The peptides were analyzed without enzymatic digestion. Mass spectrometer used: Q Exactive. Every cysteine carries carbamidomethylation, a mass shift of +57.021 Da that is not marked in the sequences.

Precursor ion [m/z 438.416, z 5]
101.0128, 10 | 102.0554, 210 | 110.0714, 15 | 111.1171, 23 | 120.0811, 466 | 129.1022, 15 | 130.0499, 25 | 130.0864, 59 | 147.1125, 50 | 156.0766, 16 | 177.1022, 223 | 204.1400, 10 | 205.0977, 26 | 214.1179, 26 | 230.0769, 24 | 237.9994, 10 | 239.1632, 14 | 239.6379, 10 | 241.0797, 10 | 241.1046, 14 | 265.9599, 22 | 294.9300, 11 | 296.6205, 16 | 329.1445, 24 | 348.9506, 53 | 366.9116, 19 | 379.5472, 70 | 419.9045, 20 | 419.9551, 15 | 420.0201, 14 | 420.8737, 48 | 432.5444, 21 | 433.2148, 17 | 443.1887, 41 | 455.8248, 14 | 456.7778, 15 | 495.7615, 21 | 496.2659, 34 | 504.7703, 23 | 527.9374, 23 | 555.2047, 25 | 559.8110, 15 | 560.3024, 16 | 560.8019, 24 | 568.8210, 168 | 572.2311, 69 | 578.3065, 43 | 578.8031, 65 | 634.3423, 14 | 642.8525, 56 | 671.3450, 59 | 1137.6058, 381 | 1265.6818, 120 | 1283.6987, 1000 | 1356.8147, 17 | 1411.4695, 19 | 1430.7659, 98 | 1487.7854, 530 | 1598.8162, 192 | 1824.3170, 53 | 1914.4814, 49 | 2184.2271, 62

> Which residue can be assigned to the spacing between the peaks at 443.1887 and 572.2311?
Subtraction gives 129.0424, which matches the residue mass of glutamate (E) (129.0426).

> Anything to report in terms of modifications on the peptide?
Nope.

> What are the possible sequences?
1) VNDNEEGFFSARGHRPLDK	confident, 99%

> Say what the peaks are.
102.0554 (imm E), 110.0714 (imm H), 120.0811 (imm F), 129.1022 (y1-18), 130.0864 (y1-17), 147.1125 (y1), 177.1022 (internal GF-28), 205.0977 (internal GF), 214.1179 (b2), 230.0769 (internal ND), 329.1445 (b3), 379.5472 (y10^3), 443.1887 (b4), 555.2047 (b5-17), 559.8110 (y10-18^2), 560.3024 (y10-17^2), 568.8210 (y10^2), 572.2311 (b5), 1265.6818 (y11-18), 1283.6987 (y11), 1430.7659 (y12), 1487.7854 (y13), 1598.8162 (y14-18)

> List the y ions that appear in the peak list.
y1, y10, y11, y12 and y13.

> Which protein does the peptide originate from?
Fibrinogen beta chain (FGB, P02675), residues 33 to 51.

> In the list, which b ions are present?
b2, b3, b4 and b5.